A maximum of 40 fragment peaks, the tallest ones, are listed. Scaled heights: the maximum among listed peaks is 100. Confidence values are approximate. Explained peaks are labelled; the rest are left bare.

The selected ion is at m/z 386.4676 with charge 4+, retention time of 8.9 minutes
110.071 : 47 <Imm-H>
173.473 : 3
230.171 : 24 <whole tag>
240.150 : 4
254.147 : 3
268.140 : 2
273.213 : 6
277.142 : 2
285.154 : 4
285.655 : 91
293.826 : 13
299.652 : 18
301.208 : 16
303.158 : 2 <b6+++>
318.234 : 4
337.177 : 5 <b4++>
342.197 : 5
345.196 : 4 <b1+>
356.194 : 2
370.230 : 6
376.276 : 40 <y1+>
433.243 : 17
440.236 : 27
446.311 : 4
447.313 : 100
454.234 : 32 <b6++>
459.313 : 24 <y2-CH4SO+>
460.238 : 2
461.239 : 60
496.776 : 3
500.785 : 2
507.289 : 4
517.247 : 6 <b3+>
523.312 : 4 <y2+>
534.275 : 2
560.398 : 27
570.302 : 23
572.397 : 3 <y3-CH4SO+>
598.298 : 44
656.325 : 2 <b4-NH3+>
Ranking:
- (+229.16)-DGDRPHLM(+15.99)K(+229.16) | secure
Modified residues: a TMT 6/10/11-plex tag on the N-terminus, oxidation on M8 and a TMT 6/10/11-plex tag on K9 | Formula: C60[13C]8H113N17[15N]2O19S | Theoretical neutral mass: 1541.8390 Da | Bond coverage: 6 of 8 | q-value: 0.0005 | Neutral mass: 1541.841 Da | Stretches of unproven order: G2-D3, P5-H6

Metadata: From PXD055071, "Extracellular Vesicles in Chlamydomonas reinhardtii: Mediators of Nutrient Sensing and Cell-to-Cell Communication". Sample: Chlamydomonas reinhardtii. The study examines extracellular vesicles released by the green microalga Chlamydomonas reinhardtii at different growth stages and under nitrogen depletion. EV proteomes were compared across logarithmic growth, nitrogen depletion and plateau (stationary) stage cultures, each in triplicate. Conditions of this sample: material: extracellular vesicles from culture medium. Cleaved with trypsin. Spectra were recorded on Orbitrap Fusion using HCD fragmentation.